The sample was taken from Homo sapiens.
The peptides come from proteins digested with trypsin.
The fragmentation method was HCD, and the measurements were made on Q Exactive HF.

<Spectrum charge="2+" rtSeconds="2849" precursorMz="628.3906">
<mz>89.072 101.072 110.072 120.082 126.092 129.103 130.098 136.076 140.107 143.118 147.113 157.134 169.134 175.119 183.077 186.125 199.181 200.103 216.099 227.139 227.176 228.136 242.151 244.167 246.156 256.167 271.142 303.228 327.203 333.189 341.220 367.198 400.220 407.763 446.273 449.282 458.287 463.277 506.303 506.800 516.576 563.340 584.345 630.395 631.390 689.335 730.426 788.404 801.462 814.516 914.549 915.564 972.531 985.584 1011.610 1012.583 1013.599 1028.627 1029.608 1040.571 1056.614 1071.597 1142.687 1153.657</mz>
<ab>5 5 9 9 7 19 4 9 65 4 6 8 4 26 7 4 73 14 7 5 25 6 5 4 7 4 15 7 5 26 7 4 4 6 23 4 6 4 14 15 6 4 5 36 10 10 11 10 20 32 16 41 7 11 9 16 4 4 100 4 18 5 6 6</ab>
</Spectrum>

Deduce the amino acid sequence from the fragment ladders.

The precursor is at m/z 628.3906, its charge is 2+, and its neutral mass is 1254.767 Da.

The y ions, taken from the C-terminus, build up from water plus a proton (19.018):
y1 175.119: +156.101 = R
y2 246.156: +71.037 = A
y3 333.189: +87.033 = S
y4 446.273: +113.084 = L/I
y? 630.395: +184.122 = maybe A + L/I; order not shown
y? 814.516: +184.121 = maybe A + L/I; order not shown
y? 915.564: +101.048 = T
y? 1029.608: +114.044 = N
y? 1142.687: +113.079 = L/I
Between the last y ion and the whole peptide (MH+): 113.09 = L/I

b-ion ladder, read starting at the N-terminus, from a single proton (1.007):
b2 227.176: +226.169 = a mass that would fit L/I + L/I
b3 341.220: +114.044 = N

So far the sequence reads LLNT<184.121><184.122>LSAR, with masses in place of the unread parts. Read L as L or I.

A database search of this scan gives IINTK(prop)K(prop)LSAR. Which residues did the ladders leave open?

The gap of 184.121 is K(prop), calculated 184.121.
The gap of 184.122 is K(prop), calculated 184.121.
The peptide's calculated mass is 1254.766 Da.

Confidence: 90%
Assigned peaks:
175.12,y1
246.16,y2
333.19,y3
446.27,y4
630.40,y5
814.52,y6
407.76,y6++
915.56,y7
458.29,y7++
1029.61,y8
1142.69,y9
227.18,b2
341.22,b3
449.28,y7-H2O++
1012.58,y8-NH3
506.30,y8-H2O++
563.34,y9-NH3++
199.18,a2
216.10,int NT
228.14,int IN
400.22,int NTK(prop)
584.35,int NTK(prop)K(prop)
506.80,y8-H2O++ M+1